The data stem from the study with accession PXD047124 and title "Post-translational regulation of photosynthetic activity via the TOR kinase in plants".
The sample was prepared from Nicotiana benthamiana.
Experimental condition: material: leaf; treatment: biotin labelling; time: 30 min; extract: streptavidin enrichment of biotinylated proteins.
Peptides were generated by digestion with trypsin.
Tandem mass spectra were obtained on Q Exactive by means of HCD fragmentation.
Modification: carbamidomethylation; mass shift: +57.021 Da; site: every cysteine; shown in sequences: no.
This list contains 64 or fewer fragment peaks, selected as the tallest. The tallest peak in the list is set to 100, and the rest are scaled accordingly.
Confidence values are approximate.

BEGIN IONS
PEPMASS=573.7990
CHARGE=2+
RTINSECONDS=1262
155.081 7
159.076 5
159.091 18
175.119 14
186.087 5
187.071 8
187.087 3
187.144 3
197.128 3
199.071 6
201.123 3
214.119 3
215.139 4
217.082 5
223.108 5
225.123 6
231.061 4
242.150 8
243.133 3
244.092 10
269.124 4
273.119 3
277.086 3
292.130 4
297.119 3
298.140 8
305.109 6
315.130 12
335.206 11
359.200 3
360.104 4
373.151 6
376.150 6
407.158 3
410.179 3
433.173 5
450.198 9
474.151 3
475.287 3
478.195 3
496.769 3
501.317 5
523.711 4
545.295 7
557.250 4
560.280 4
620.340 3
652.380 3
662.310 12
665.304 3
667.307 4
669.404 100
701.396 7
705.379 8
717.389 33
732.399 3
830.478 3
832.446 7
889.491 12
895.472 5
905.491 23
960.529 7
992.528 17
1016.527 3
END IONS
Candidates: {"ADAGYPAGIGVR": 0.99}
Formula: C50H79N15O16; Calculated monoisotopic mass: 1145.5829 Da; Error: +0.5 ppm
Fragment assignments: y1 = 175.119; y5 = 501.317; y7 = 669.404; y7²⁺ = 335.206; y9 = 889.491; y10 = 960.529; b2 = 187.071; b4 = 315.130; b5 = 478.195; y7-NH3 = 652.380; b4-H2O = 297.119; a2 = 159.076; a5 = 450.198; int AGI = 242.150; int DAG = 244.092; int AGY = 292.130; int DAGY = 407.158